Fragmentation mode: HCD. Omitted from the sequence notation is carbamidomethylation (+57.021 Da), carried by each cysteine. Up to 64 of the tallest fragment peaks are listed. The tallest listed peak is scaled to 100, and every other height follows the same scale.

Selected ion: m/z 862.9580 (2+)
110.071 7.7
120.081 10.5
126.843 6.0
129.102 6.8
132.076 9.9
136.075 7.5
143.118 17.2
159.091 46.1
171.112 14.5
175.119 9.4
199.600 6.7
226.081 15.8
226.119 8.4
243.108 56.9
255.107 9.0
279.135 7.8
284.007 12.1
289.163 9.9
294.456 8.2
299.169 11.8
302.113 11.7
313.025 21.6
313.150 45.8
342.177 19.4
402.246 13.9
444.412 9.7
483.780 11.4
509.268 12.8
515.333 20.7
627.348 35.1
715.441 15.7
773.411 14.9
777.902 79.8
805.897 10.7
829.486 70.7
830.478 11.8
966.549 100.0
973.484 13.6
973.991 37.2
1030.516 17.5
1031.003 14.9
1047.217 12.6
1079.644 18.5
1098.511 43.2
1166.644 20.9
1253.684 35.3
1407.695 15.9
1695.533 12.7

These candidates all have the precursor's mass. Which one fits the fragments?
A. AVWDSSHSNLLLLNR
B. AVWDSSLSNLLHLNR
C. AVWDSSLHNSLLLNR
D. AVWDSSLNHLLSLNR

The answer is C. Counting the matched b and y ions gives 10 for A, 11 for B, 14 for C and 12 for D.

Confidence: firm
What each peak is: 110.07 (immonium H); 143.12 (a2); 159.09 (immonium W); 171.11 (b2); 175.12 (y1); 289.16 (y2); 302.11 (internal-WD); 402.25 (y3); 483.78 (y8 2+); 515.33 (y4); 627.35 (y11 2+); 715.44 (y6); 777.90 (y13 2+); 829.49 (y7); 966.55 (y8); 1079.64 (y9); 1166.64 (y10); 1253.68 (y11)